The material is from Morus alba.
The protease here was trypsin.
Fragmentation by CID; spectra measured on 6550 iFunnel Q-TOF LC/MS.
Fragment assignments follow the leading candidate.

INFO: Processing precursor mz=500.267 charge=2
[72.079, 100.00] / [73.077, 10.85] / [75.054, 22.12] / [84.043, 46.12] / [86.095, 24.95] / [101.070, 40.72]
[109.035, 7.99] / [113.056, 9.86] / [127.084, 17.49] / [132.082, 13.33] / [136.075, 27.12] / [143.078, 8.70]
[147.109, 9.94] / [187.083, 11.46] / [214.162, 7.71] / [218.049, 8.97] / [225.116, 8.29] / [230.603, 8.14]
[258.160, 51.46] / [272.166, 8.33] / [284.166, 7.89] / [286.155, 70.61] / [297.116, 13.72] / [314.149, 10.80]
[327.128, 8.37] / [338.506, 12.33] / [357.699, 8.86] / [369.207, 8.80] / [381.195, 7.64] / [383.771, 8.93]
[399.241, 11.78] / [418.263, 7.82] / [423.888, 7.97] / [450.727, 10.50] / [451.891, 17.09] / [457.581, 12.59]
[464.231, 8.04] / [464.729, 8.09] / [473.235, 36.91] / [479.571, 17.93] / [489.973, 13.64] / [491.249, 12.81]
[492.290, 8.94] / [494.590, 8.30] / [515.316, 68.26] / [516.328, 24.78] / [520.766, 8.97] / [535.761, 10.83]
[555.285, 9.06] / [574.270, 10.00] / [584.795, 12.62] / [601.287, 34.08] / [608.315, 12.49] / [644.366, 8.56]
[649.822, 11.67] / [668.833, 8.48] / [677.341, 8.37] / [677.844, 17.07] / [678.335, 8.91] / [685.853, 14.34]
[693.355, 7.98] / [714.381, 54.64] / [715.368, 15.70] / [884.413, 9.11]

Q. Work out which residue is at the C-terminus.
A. It is lysine (K).

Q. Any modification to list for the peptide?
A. No, there is none to report.

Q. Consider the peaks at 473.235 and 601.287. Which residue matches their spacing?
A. A residue mass of 128.059, that of glutamine (Q), matches the observed gap of 128.052.

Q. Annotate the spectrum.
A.
- 473.235: y5
- 601.287: y6
- 714.381: y7
- 357.699: y7++
- 450.727: y8++
- 286.155: b2
- 399.241: b3
- 258.160: a2
- 327.128: int. PGDG
- 72.079: imm. V
- 84.043: imm. Q-NH3
- 86.095: imm. L/I
- 101.070: imm. Q

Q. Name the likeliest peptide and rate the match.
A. VWIQPGDGK - 95%

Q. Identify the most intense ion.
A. The peak at m/z 72.079 comes from imm. V, that is, the immonium ion of valine.

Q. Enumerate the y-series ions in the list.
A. y5, y6, y7 and y8.